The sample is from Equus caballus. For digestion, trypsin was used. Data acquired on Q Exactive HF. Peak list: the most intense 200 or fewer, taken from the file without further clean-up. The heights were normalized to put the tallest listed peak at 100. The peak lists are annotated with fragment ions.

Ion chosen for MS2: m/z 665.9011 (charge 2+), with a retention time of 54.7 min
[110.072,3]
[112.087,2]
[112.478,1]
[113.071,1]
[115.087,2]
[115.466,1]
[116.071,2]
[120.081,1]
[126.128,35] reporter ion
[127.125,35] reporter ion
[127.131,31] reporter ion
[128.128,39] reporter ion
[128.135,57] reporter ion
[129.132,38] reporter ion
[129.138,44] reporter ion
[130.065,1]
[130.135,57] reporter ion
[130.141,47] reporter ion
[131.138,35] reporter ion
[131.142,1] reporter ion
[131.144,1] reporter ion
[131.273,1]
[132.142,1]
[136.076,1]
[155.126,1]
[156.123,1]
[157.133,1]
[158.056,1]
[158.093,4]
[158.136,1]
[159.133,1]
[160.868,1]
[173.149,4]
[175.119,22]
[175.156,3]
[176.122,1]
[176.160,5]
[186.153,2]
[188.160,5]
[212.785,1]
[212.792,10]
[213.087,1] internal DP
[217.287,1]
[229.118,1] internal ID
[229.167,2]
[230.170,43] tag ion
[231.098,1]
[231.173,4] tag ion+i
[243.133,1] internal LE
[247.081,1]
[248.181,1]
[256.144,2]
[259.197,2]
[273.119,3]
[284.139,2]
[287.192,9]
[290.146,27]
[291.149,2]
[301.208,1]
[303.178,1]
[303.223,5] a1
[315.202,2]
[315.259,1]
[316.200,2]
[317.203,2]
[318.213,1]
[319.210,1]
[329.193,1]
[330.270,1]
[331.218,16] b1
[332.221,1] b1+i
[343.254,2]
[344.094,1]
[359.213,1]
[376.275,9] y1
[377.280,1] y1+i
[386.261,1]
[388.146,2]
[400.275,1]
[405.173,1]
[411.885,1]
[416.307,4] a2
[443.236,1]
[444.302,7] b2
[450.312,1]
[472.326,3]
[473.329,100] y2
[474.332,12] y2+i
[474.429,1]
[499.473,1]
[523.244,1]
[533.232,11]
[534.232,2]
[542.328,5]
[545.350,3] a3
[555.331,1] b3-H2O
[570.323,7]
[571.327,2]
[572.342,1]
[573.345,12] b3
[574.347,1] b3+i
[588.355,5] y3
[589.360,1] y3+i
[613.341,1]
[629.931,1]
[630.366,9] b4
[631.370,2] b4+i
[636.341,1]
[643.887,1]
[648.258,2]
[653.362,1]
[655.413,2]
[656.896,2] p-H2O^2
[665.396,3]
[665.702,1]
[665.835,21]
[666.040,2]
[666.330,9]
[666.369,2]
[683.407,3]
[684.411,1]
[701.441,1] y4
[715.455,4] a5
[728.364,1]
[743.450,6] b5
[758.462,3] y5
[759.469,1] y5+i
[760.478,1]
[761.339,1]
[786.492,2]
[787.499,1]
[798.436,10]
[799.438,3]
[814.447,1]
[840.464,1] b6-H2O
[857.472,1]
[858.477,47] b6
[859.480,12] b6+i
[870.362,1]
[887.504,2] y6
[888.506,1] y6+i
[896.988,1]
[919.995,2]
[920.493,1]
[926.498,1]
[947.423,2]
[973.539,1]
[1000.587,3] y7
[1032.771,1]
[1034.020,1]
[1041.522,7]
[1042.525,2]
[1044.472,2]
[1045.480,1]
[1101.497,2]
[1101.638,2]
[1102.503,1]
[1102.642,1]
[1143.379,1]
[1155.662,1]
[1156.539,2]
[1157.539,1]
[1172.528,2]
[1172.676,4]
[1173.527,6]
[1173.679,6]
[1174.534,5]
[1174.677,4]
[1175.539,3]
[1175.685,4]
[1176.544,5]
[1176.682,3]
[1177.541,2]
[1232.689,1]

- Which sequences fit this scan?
  (+229.16)-TLEGIDPK(+229.16) (0.99)
Probably co-isolated: (+229.16)-GPWLDQDDR/2 at m/z 665.83, with y1 175.119, y2 290.146, y3 405.173, y4 533.232, b3 570.323, y5 648.258, b4 683.407, y6 761.339, b5 798.436, b6 926.498, y7 947.423, b7 1041.522, y8 1044.472, b8 1156.539